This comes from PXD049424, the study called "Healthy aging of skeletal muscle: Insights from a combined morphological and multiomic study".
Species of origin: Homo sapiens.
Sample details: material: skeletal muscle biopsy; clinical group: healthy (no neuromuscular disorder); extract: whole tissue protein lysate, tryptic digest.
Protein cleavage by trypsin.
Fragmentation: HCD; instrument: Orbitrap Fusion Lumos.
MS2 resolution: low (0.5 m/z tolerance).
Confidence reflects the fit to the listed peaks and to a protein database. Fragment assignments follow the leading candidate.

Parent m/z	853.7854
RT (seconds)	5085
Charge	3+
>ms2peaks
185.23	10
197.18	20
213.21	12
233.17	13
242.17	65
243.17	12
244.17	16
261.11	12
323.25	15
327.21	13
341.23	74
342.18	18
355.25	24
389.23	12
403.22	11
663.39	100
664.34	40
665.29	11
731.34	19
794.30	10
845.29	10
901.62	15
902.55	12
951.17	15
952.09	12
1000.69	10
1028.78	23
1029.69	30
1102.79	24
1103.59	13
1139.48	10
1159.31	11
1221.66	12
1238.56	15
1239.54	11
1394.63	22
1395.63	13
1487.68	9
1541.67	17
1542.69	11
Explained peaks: 244.17: y2, 341.23: y3, 663.39: y6, 1487.68: y13, 794.30: y14(2+), 901.62: y16(2+), 951.17: y17(2+), 1000.69: y18(2+), 1102.79: y20(2+), 1159.31: y21(2+), 242.17: b3, 355.25: b4, 323.25: y3-H2O, 327.21: a4, 664.34: y6 M+1
Putative peptide: AAVLFGVVNTVAC[+57.0215]LDHLDPPQPPK via the M+1 peak
Chance of being right: 65%
Close rivals: AAVLFGVVN[+0.9840]TVAC[+57.0215]LDHLDPPQPPK [15%]
Deamidation and a 13C precursor both add about 1 Da.
Protein match: Protein-cysteine N-palmitoyltransferase HHAT-like protein (HHATL, Q9HCP6) | Position in protein: 303-326 | Taxon: Homo sapiens | Observed mass: 2558.334 Da (M+1 peak)